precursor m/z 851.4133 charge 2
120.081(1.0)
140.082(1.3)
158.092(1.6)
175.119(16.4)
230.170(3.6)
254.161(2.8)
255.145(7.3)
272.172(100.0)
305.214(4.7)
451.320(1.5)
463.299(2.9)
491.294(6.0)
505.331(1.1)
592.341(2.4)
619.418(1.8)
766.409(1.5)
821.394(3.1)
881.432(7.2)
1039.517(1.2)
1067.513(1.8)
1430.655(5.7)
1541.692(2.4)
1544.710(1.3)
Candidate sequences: {"(+304.21)-WTSSDWTFDPR": "almost certain, 99%"}
Calculated mass: 1700.8119 Da
Precursor error: +0.1 ppm
Bonds covered: 7 of 10
Order not fixed by the main ion series: T7-D9
Peaks accounted for:
y2	272.172
y1	175.119
y2-NH3	255.145
b5	881.432
b1	491.294
b9	1430.655
tag ion	305.214
y6	821.394
a1	463.299
y2-H2O	254.161
b2	592.341
b6	1067.513
y1-NH3	158.092
b4	766.409
a6	1039.517
F immonium	120.081

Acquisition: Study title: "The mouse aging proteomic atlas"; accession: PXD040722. The sample comes from Mus musculus. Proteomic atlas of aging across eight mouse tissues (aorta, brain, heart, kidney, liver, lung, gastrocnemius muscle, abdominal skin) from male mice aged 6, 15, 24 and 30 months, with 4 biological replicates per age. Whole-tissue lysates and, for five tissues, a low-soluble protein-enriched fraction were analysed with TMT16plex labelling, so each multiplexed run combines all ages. Recorded for this sample: strain: C57BL/6J; genotype: wild type; mixed in run: ages 6, 15, 24 and 30 months. Peptides were generated by digestion with trypsin. The mass spectrometer was Orbitrap Fusion Lumos.